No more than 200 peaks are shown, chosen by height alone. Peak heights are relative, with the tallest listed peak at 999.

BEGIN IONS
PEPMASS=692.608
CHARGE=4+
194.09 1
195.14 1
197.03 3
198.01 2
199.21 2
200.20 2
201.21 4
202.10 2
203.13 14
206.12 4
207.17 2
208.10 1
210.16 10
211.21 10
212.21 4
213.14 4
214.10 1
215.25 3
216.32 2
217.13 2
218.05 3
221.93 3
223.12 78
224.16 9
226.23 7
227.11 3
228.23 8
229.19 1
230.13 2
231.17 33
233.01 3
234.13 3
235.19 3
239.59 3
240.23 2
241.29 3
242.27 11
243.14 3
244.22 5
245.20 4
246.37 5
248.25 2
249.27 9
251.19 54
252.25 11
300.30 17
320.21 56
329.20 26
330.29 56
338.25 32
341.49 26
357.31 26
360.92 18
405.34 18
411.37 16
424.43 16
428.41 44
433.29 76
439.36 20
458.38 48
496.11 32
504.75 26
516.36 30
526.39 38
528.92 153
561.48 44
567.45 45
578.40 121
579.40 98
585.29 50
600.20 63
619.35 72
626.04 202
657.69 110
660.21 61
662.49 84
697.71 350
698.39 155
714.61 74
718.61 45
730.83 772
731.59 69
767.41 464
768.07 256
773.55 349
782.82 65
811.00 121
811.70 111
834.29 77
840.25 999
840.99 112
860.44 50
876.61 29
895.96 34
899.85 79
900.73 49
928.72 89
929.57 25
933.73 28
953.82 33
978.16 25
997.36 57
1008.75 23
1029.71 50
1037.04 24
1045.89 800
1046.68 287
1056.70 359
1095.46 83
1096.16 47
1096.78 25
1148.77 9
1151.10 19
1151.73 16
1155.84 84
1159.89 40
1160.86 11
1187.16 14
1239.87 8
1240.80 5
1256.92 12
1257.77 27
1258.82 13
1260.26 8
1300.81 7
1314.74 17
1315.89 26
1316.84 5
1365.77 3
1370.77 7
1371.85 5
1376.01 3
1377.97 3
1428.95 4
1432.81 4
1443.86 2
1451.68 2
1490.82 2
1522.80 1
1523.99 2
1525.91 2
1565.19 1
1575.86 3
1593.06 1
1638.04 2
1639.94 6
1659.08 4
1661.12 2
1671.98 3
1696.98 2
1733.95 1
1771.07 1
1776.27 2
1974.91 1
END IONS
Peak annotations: 223.12 -> a2, 251.19 -> b2, 320.21 -> b3-H2O, 338.25 -> b3, 433.29 -> b4-H2O, 567.45 -> y4, 657.69 -> y10^2, 660.21 -> b6-H2O, 697.71 -> y17^3, 714.61 -> y11^2, 718.61 -> b13-H2O^2, 730.83 -> y18^3, 773.55 -> y19^3, 782.82 -> y12^2, 811.00 -> y20^3, 840.25 -> y21^3, 895.96 -> y14^2, 953.82 -> y15^2, 997.36 -> y16^2, 1045.89 -> y17^2, 1095.46 -> y18^2
Call: SYSLQVPSDILHLPVELH[Carbamidomethyl]DFSWK, 0.50; alternatively SYSLQVPSDILHLPVELHD[Carbamidomethyl]FSWK, 0.20; alternatively SYSLQVPSDILHLPVE[Carbamidomethyl]LHDFSWK, 0.10; alternatively anything else, 0.20
Localization is not certain.
Protein's organism: Homo sapiens

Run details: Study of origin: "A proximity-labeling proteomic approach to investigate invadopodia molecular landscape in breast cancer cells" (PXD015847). The sample under study is from Homo sapiens. BioID proximity biotinylation was used to map the in-cell neighbours of the invadopodia protein Tks5 in MDA-MB-231 breast cancer cells seeded on gelatin. Biotinylated proteins captured from cells expressing full-length Tks5-BirA*, PX-domain-deleted Tks5-BirA* (short form, not localized to invadopodia) or BirA* alone were compared by label-free quantification, with biological duplicates each injected three times. The sample: strain: MDA-MB-231; material: cells; extract: avidin pulldown of biotinylated proteins. Digestion of the proteins employed trypsin. Source instrument: LTQ Orbitrap Velos. MS2 resolution: low (0.5 m/z tolerance).